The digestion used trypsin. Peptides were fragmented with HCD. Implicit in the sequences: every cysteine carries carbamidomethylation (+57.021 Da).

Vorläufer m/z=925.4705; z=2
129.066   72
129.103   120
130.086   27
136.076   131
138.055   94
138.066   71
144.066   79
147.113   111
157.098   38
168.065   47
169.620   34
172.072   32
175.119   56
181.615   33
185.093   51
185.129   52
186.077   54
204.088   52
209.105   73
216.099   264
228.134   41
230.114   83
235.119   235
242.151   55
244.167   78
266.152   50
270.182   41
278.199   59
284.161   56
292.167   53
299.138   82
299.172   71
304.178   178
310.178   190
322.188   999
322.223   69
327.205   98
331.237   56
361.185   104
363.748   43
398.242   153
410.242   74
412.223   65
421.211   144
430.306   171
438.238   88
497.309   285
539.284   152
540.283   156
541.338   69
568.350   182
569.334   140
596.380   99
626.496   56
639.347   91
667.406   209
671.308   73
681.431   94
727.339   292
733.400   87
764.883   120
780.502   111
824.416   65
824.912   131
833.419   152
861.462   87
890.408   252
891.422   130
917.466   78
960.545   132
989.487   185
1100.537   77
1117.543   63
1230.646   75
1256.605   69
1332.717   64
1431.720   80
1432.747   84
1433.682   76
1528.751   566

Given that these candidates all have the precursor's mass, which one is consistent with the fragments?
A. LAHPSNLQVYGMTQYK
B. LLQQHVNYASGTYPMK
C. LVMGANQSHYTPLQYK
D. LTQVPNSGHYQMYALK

Answer: A (LAHPSNLQVYGMTQYK). Matched b and y ions by option: 17 for A, 1 for B, 3 for C and 2 for D.

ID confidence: secure, 99%
Fragment matches:
322.188: b3
1528.751: y13
727.339: y6
890.408: y7
235.119: internal-HP
310.178: y2
989.487: y8
304.178: b3-H2O
540.283: internal-PSNLQ
539.284: y4
833.419: y14 2+
421.211: y3-NH3
960.545: b9
824.912: y14-NH3 2+
136.076: imm Y
129.103: y1-H2O
764.883: y13 2+
147.113: y1
639.347: internal-PSNLQV
438.238: y3
861.462: b8
733.400: b7
230.114: internal-TQ
299.138: internal-PSN
1431.720: y12
1230.646: y10
209.105: internal-AH
824.416: y14-H2O 2+
412.223: internal-PSNL
1117.543: y9
242.151: internal-LQ
292.167: y2-H2O
185.129: b2
185.093: internal-PS
228.134: internal-NL
157.098: internal-PS-CO
130.086: y1-NH3